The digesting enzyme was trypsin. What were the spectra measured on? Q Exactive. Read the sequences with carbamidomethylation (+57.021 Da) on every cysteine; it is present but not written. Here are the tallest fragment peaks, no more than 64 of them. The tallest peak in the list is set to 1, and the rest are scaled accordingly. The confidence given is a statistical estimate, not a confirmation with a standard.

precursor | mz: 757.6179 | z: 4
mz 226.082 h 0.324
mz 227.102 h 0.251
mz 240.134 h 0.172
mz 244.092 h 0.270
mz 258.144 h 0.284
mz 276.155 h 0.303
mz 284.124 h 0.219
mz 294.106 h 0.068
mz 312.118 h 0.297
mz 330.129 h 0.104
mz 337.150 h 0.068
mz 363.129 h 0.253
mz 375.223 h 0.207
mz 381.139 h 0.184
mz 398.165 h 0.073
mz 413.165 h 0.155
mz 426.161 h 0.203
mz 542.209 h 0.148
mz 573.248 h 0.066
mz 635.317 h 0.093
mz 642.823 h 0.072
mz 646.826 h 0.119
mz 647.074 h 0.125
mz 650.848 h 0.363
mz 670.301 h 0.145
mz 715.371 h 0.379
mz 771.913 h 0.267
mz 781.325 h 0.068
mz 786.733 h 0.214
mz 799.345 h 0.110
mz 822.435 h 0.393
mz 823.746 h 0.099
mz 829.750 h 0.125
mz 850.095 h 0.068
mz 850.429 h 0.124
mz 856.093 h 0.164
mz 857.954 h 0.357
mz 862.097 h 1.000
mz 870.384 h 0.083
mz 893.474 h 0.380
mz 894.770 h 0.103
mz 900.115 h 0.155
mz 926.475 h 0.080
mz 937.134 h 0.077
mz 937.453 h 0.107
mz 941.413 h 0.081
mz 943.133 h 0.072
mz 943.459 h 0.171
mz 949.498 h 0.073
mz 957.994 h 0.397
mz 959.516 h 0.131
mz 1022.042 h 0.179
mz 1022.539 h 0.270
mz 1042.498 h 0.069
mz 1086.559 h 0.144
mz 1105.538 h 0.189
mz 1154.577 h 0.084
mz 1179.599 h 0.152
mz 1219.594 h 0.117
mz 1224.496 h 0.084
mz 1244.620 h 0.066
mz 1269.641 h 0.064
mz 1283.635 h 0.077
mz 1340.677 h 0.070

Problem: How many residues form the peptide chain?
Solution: Residue count: 27.

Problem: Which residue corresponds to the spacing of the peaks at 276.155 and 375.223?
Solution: That is a gap of 99.068, so it matches valine (V) (residue mass 99.068).

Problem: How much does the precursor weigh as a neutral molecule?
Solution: 3026.442 Da = 4 × (m/z − 1.00728).

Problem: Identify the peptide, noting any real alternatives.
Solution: EAENPEGEEKEAATLEGERPLLMEVEK (secure, 99%)

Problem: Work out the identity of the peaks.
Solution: y2 276.155, y3 375.223, y11²⁺ 650.848, y12²⁺ 715.371, y13²⁺ 771.913, y14²⁺ 822.435, y15²⁺ 857.954, y16²⁺ 893.474, y17²⁺ 957.994, y18²⁺ 1022.042, y19²⁺ 1086.559, y21²⁺ 1179.599, y21³⁺ 786.733, y22³⁺ 829.750, y23³⁺ 862.097, y24³⁺ 900.115, y25³⁺ 943.133, b3 330.129, y2-H2O 258.144, y23-H2O²⁺ 1283.635, b3-H2O 312.118, b4-H2O 426.161, b11-H2O 1224.496, internal EN-H2O 226.082, internal PE 227.102, internal EN 244.092, internal PEG 284.124, internal NPEG 398.165, internal PEGE 413.165, internal PEGEE 542.209, internal PEGEEK 670.301, y18²⁺ 13C 1022.539

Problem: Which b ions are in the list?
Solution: b3.

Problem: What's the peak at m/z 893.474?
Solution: The signal at m/z 893.474 is annotated y16²⁺: the last 16 residues (AATLEGERPLLMEVEK), charge 2+.

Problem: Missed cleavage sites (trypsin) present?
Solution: Uncut after K10; total 1.